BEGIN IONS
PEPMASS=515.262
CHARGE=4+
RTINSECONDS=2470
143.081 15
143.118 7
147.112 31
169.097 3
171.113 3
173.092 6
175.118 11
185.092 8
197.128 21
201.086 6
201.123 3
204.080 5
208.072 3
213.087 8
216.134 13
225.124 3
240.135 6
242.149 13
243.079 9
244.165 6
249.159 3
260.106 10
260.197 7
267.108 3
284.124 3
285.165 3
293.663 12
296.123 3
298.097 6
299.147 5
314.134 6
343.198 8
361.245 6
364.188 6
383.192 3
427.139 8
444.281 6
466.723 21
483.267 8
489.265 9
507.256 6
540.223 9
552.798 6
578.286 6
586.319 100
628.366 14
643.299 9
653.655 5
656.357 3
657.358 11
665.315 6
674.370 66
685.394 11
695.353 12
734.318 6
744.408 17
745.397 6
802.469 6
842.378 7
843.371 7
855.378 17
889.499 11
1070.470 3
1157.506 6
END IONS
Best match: VC(cam)AGRPTPDSQSKPSETLK [99%]
Modifications: carbamidomethylation on C2
Chemical formula: C85H144N26O31S
Calculated mass: 2057.0212 Da
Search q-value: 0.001
Source protein: Synaptojanin-1 (Synj1, Q8CHC4)
Residues: 1211-1229
Fragment matches:
- 674.370: y6
- 147.112: y1
- 889.499: y8
- 260.106: b2
- 260.197: y2
- 552.798: y10^2+
- 314.134: TPD internal
- 361.245: y3
- 802.469: y7
- 653.655: y18^3+
- 656.357: y6-H2O
- 285.165: AGR internal
- 296.123: TPD-H2O internal

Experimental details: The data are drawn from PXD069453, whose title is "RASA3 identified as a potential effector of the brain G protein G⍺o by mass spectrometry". Sample source (organism): Mus musculus. Conditions of this sample: material: whole brain lysate immunoprecipitate; treatment: anti-Gαo IP, GTPγS; dose: 100 µM nucleotide; extract: gel plug in-gel tryptic digest. Proteolytic enzyme: trypsin. What were the spectra measured on? Q Exactive Plus.